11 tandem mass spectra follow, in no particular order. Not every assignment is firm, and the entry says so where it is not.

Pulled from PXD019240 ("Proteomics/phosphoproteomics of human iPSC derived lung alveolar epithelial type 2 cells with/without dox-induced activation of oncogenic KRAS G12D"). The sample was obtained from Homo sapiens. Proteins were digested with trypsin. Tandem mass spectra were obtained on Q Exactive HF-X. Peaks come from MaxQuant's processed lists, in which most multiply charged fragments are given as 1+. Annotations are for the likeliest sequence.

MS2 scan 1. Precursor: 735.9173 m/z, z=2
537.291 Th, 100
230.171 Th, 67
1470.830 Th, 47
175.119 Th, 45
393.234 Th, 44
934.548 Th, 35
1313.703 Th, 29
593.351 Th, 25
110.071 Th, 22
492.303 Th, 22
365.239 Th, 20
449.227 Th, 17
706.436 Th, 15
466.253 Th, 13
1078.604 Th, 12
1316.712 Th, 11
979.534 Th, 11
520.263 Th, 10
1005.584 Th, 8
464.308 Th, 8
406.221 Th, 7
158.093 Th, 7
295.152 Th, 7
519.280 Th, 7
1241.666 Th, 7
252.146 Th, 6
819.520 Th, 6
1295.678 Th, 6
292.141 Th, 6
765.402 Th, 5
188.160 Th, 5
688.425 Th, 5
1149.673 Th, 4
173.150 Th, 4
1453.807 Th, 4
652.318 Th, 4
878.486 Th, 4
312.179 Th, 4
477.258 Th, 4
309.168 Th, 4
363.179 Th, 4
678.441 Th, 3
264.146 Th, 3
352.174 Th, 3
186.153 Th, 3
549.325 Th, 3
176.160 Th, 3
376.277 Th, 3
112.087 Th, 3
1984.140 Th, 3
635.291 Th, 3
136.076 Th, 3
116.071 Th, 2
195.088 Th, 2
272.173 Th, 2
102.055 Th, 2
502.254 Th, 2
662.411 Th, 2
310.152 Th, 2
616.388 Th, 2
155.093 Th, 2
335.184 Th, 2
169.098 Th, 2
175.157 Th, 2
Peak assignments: 110.071 immonium H | 112.087 immonium R-NH3 | 136.076 immonium Y | 158.093 y1-NH3 | 169.098 internal-AP | 175.119 y1 | 195.088 internal-GH | 230.171 whole tag | 292.141 internal-PGH | 295.152 y2-NH3 | 312.179 y2 | 352.174 y3-NH3 | 363.179 internal-APGH | 365.239 a1 | 393.234 b1 | 449.227 y4-NH3 | 464.308 a2 | 466.253 y4 | 492.303 b2 | 520.263 y5-NH3 | 537.291 y5 | 593.351 b3 | 635.291 y6-NH3 | 652.318 y6 | 678.441 a4 | 688.425 b4-H2O | 706.436 b4 | 765.402 y7 | 819.520 b5 | 878.486 y8 | 934.548 b6 | 979.534 y9 | 1005.584 b7 | 1078.604 y10 | 1470.830 p
Best match: [TMT6plex]-YVTIIDAPGHR (prob. 99%)
Precursor error: +0.5 ppm | Matched intensity: 81% | Specificity: one end was not made by the enzyme

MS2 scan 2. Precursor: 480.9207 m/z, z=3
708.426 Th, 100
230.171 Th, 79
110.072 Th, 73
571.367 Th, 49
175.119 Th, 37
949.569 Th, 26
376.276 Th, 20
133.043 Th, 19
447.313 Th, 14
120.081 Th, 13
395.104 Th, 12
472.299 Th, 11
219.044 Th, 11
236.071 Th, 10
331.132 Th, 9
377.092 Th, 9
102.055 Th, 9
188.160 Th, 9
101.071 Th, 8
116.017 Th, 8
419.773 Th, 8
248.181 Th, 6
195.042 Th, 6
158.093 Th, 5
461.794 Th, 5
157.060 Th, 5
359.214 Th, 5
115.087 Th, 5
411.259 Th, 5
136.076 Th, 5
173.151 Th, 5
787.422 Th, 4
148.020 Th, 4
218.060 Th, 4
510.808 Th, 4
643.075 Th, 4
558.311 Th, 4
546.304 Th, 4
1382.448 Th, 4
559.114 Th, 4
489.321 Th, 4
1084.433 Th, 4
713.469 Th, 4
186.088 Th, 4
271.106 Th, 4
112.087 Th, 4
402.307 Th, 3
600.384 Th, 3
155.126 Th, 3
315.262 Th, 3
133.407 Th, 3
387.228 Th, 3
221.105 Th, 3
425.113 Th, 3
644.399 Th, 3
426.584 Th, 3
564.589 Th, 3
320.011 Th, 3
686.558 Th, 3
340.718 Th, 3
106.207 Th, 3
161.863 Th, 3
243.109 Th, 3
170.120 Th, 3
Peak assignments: 101.071 immonium Q | 102.055 immonium E | 110.072 immonium H | 133.043 immonium C(cam) | 158.093 internal-GQ-CO | 186.088 internal-GQ | 218.060 y2-H2O | 230.171 whole tag | 236.071 y2 | 359.214 b1 | 411.259 b5++ | 472.299 b2 | 510.808 b7++ | 571.367 b3 | 708.426 b4 | 949.569 b6
Best match: [TMT6plex]-EIVHIQAGQC[Carbamidomethyl]G (prob. 50%); or [TMT6plex]-EIVHLQAGQC[Carbamidomethyl]G (prob. 50%)
The I/L forms fit the peaks equally well.

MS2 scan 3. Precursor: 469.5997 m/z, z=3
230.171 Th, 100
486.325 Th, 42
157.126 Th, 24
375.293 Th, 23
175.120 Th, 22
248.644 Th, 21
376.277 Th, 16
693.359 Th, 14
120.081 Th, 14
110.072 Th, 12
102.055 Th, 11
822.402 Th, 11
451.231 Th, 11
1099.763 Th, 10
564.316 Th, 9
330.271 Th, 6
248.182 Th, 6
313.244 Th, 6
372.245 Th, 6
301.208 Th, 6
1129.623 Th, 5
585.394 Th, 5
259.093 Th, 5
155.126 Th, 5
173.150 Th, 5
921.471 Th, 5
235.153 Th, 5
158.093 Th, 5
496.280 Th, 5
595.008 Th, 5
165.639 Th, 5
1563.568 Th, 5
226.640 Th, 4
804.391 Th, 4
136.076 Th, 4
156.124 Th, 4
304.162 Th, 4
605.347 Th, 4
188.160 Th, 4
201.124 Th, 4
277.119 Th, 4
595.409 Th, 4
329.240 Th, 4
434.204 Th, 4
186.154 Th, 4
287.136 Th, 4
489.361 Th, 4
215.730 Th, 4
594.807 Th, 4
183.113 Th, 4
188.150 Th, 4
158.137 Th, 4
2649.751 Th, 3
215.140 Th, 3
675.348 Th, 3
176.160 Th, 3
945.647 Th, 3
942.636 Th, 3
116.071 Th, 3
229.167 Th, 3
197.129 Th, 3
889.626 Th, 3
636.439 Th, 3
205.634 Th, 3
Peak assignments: 102.055 immonium E | 120.081 immonium F | 158.093 y1-NH3 | 175.120 y1 | 230.171 whole tag | 235.153 b2-NH3++ | 287.136 y2-NH3 | 304.162 y2 | 330.271 a1 | 434.204 y3-NH3 | 451.231 y3 | 486.325 b2 | 564.316 y4 | 585.394 b3 | 675.348 y5-H2O | 693.359 y5 | 804.391 y6-H2O | 822.402 y6 | 921.471 y7
Best match: K[TMT6plex]QVEELFER (prob. 98%)
Precursor error: +0.3 ppm | Matched intensity: 51%

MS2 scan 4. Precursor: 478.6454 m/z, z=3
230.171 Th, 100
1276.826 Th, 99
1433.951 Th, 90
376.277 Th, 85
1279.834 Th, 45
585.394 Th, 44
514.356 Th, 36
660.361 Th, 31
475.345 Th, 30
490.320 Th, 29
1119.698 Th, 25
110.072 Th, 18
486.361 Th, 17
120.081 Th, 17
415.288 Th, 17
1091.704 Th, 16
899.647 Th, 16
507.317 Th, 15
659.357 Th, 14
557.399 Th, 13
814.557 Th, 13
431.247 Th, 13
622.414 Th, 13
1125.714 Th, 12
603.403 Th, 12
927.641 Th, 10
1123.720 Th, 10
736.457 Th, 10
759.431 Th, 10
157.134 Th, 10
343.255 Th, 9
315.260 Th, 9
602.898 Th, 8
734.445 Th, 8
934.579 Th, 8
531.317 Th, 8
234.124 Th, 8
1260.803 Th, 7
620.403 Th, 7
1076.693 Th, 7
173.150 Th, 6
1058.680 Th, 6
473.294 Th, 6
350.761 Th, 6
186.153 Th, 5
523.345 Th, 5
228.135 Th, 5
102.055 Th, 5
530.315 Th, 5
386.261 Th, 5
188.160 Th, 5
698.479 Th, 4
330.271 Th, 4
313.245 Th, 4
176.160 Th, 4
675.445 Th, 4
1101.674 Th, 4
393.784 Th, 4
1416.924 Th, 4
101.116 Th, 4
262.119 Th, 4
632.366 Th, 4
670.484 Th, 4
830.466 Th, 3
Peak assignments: 120.081 immonium F | 228.135 internal-GVA | 230.171 whole tag | 330.271 a1 | 376.277 y1 | 415.288 b2 | 475.345 y2 | 486.361 a3 | 514.356 b3 | 557.399 a4 | 585.394 b4 | 622.414 y3 | 670.484 a5 | 698.479 b5 | 736.457 y4
Best match: K[TMT6plex]GVAINFVK[TMT6plex] (prob. 95%)
Precursor error: -1.9 ppm | Matched intensity: 38%

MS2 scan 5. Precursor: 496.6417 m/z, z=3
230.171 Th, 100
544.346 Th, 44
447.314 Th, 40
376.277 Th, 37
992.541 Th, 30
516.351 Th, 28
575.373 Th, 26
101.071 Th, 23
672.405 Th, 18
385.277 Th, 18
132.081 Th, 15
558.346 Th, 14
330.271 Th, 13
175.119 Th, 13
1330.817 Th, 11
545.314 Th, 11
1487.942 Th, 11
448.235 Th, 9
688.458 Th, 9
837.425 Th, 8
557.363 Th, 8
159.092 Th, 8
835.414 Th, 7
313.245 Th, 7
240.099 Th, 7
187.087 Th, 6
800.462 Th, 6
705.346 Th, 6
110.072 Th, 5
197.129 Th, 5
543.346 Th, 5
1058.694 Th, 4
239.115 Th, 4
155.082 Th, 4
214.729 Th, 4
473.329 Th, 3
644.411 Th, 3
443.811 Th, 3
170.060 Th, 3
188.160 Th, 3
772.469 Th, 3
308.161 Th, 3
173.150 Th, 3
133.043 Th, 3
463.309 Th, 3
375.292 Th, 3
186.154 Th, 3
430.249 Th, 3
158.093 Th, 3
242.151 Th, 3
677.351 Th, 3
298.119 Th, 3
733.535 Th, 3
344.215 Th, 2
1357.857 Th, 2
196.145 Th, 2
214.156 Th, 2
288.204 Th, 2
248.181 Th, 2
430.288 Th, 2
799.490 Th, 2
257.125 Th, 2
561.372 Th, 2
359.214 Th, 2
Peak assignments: 101.071 immonium Q | 159.092 immonium W | 230.171 whole tag | 330.271 a1 | 376.277 y1 | 430.288 y2-NH3 | 447.314 y2 | 516.351 a2 | 544.346 b2 | 557.363 y3-H2O | 558.346 y3-NH3 | 575.373 y3 | 644.411 a3 | 672.405 b3 | 688.458 y4 | 772.469 a4 | 799.490 y5-NH3 | 800.462 b4
Best match: K[TMT6plex]WQQLQAK[TMT6plex] (prob. 95%)
Precursor error: +0.5 ppm | Matched intensity: 60%

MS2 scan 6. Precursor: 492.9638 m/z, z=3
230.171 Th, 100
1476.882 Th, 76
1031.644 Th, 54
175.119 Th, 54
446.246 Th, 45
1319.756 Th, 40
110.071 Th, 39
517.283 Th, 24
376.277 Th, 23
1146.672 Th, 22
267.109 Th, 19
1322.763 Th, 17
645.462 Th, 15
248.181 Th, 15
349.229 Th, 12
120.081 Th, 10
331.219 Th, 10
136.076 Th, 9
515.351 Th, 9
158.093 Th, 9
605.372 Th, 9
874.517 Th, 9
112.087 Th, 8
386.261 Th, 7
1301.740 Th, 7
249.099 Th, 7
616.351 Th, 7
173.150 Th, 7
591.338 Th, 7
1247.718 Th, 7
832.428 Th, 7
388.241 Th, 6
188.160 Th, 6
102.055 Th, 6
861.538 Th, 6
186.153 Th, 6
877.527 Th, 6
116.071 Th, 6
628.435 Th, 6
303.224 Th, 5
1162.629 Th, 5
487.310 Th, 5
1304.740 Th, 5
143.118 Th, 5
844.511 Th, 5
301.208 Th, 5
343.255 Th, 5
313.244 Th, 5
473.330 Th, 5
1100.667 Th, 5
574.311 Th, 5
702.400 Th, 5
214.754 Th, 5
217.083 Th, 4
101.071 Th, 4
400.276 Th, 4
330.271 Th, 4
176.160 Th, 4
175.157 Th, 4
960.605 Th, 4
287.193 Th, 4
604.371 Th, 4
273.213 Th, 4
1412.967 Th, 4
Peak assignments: 102.055 immonium E | 112.087 immonium R-NH3 | 158.093 y1-NH3 | 175.119 y1 | 230.171 whole tag | 303.224 a1 | 331.219 b1 | 446.246 b2 | 515.351 y2-NH3 | 517.283 b3 | 616.351 b4 | 628.435 y3-NH3 | 645.462 y3 | 832.428 b6 | 844.511 y5-NH3 | 861.538 y5 | 960.605 y6 | 1031.644 y7 | 1146.672 y8 | 1476.882 p
Best match: [TMT6plex]-TN[Deamidated]AVSEIK[TMT6plex]R (prob. 99%)
Precursor error: -1.2 ppm | Matched intensity: 56%

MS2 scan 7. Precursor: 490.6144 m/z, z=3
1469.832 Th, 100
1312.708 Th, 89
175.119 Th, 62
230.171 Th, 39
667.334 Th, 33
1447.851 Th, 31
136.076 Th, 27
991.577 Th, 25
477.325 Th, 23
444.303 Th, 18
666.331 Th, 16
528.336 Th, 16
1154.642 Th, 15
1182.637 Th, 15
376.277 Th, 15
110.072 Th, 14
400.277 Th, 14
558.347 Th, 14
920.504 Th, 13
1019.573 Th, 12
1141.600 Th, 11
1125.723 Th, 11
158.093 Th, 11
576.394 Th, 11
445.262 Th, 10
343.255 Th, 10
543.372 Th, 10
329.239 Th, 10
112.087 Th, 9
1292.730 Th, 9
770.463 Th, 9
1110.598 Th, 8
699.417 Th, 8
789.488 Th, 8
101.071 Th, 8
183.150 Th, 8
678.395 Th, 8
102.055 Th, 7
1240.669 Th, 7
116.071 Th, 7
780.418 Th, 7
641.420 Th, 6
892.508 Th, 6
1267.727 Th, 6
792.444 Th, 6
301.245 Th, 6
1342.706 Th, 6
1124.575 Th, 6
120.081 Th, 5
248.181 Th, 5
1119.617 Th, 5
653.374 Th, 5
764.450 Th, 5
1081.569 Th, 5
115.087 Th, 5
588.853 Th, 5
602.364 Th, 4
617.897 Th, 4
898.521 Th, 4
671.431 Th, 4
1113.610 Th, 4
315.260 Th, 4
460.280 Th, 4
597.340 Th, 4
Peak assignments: 101.071 immonium Q | 112.087 immonium R-NH3 | 136.076 immonium Y | 158.093 y1-NH3 | 175.119 y1 | 230.171 whole tag | 301.245 a1 | 329.239 b1 | 400.277 b2 | 528.336 b3 | 641.420 b4 | 678.395 y5 | 764.450 a5 | 792.444 b5 | 892.508 a6 | 920.504 b6 | 991.577 a7 | 1019.573 b7 | 1124.575 y9-NH3 | 1141.600 y9 | 1154.642 a8 | 1182.637 b8 | 1469.832 p
Best match: [TMT6plex]-VAQLEQVYIR and a sodium ion in place of a proton (+21.982 Da), position not fixed by the fragments (prob. 90%)

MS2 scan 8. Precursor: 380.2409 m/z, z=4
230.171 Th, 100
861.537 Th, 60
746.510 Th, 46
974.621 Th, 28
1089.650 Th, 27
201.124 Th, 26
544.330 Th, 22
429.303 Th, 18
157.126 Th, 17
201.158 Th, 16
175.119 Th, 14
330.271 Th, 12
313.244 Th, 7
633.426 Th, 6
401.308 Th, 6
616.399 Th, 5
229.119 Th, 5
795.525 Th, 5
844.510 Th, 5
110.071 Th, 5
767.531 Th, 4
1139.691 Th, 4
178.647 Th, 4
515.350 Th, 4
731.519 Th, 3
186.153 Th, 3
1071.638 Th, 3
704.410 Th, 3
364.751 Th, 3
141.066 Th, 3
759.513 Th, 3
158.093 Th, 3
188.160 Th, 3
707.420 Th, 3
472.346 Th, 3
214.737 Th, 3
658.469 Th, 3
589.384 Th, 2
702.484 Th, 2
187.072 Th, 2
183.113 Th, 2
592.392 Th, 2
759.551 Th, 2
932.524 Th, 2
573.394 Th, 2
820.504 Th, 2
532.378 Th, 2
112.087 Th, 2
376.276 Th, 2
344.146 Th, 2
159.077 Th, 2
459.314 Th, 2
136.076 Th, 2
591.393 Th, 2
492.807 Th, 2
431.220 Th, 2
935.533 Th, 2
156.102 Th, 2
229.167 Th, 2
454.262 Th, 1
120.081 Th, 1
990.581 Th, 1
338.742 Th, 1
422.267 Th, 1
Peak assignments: 112.087 immonium R-NH3 | 158.093 y1-NH3 | 159.077 internal-AD-CO | 175.119 y1 | 187.072 internal-AD | 201.124 internal-DI-CO | 229.119 internal-DI | 230.171 whole tag | 330.271 a1 | 344.146 internal-DID | 364.751 y4-H2O++ | 401.308 a2 | 422.267 y5-H2O++ | 429.303 b2 | 459.314 internal-TK[TMT6plex] | 515.350 y2-NH3 | 532.378 y2 | 544.330 b3 | 616.399 y3-NH3 | 633.426 y3 | 746.510 y4 | 844.510 y5-NH3 | 861.537 y5 | 974.621 y6 | 1071.638 y7-H2O | 1089.650 y7
Best match: [TMT6plex]-KADIDLTK[TMT6plex]R (prob. 80%); or K[TMT6plex]ADIDLTK[TMT6plex]R (prob. 15%)
The peaks do not settle the modification site.

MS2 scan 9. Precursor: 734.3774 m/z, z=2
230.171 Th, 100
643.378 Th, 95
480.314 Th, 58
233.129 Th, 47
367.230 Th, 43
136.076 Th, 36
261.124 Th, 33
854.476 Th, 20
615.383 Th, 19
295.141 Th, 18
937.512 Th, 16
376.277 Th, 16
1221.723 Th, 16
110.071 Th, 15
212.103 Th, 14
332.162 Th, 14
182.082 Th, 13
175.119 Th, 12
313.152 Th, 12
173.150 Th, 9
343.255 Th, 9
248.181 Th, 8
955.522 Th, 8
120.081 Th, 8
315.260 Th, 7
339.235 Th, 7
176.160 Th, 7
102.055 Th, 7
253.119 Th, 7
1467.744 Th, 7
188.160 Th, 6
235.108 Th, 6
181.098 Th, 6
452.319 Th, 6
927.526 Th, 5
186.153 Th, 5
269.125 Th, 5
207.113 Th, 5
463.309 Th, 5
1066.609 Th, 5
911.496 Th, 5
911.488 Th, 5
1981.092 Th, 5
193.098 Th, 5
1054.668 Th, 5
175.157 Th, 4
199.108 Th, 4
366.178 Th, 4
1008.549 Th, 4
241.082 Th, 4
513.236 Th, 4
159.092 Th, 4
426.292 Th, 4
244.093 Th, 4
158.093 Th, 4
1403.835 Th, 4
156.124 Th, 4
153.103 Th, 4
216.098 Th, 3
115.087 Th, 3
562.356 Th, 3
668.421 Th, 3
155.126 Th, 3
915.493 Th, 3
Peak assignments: 110.071 immonium H | 136.076 immonium Y | 181.098 internal-TP-H2O | 182.082 y1 | 199.108 internal-TP | 212.103 internal-PN | 216.098 internal-NT | 230.171 whole tag | 233.129 internal-YP-CO | 235.108 y2-H2O | 253.119 y2 | 261.124 internal-YP | 295.141 internal-PNT-H2O | 313.152 internal-PNT | 332.162 internal-PYA | 339.235 a1 | 367.230 b1 | 452.319 a2 | 480.314 b2 | 513.236 y4 | 615.383 a3 | 643.378 b3 | 854.476 b5 | 927.526 a6 | 937.512 b6-H2O | 955.522 b6 | 1467.744 p
Best match: [TMT6plex]-HLYPNTPYAY (prob. 99%)
Precursor error: +0.4 ppm | Matched intensity: 74% | Specificity: one end was not made by the enzyme

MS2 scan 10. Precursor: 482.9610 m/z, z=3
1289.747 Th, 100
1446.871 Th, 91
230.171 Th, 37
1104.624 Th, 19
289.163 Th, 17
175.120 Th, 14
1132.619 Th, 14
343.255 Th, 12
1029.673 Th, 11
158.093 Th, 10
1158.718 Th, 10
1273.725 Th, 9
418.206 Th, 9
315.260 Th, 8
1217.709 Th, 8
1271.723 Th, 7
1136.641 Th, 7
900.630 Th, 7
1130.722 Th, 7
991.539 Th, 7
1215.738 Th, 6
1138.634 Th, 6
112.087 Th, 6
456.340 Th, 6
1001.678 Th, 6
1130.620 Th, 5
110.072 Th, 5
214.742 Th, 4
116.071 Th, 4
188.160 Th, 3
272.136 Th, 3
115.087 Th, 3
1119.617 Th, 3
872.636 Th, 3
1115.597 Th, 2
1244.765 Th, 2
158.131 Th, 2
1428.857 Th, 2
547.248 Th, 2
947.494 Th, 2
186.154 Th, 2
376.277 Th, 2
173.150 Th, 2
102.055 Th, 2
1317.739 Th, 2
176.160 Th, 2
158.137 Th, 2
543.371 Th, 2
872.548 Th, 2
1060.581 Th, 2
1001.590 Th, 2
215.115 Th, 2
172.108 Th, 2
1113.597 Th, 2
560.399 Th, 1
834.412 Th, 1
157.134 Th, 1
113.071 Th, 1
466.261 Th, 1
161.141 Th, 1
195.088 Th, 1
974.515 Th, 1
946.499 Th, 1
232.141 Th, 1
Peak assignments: 102.055 immonium E | 112.087 immonium R-NH3 | 158.093 y1-NH3 | 175.120 y1 | 215.115 y2-NH3 | 230.171 whole tag | 232.141 y2 | 272.136 y3-NH3 | 289.163 y3 | 315.260 a1 | 343.255 b1 | 418.206 y4 | 456.340 b2 | 543.371 b3 | 547.248 y5 | 872.636 a4 | 900.630 b4 | 974.515 y7-NH3 | 991.539 y7 | 1001.678 a5 | 1029.673 b5 | 1104.624 y8 | 1130.722 a6 | 1158.718 b6 | 1215.738 b7 | 1446.871 p
Best match: [TMT6plex]-ILSK[TMT6plex]EEGGR (prob. 99%)
Precursor error: +0.3 ppm | Matched intensity: 58% | Specificity: one end was not made by the enzyme

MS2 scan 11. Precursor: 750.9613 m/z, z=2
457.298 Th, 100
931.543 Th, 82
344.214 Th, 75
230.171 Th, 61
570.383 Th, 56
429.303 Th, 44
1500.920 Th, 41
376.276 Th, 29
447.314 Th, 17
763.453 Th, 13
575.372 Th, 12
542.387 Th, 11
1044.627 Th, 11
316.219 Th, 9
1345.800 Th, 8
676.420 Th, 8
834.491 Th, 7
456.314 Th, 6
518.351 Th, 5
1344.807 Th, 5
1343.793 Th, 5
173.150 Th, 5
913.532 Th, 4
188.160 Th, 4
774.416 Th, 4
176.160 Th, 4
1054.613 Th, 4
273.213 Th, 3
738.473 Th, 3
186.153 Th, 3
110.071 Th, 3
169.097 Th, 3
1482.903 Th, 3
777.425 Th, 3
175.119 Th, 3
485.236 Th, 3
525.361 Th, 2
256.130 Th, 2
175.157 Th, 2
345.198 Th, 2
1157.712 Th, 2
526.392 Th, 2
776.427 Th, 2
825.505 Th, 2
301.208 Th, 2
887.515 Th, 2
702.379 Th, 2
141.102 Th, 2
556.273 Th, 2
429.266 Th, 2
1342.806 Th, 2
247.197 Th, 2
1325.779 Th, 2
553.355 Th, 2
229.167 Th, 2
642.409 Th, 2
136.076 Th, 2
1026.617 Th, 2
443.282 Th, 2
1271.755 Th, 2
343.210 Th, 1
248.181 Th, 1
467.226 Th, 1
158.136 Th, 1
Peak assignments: 141.102 internal-PA-CO | 169.097 internal-PA | 230.171 whole tag | 256.130 internal-PAS | 316.219 a1 | 344.214 b1 | 376.276 y1 | 429.303 a2 | 447.314 y2 | 457.298 b2 | 485.236 internal-PASTGA | 518.351 y3 | 542.387 a3 | 553.355 b3-NH3 | 570.383 b3 | 575.372 y4 | 676.420 y5 | 738.473 b5 | 763.453 y6 | 825.505 b6 | 834.491 y7 | 913.532 y8-H2O | 931.543 y8 | 1026.617 y9-H2O | 1044.627 y9 | 1054.613 b9 | 1157.712 y10 | 1500.920 p
Best match: [TMT6plex]-NIIPASTGAAK[TMT6plex] (prob. 99%)
Precursor error: +0.2 ppm | Matched intensity: 86% | Specificity: one end was not made by the enzyme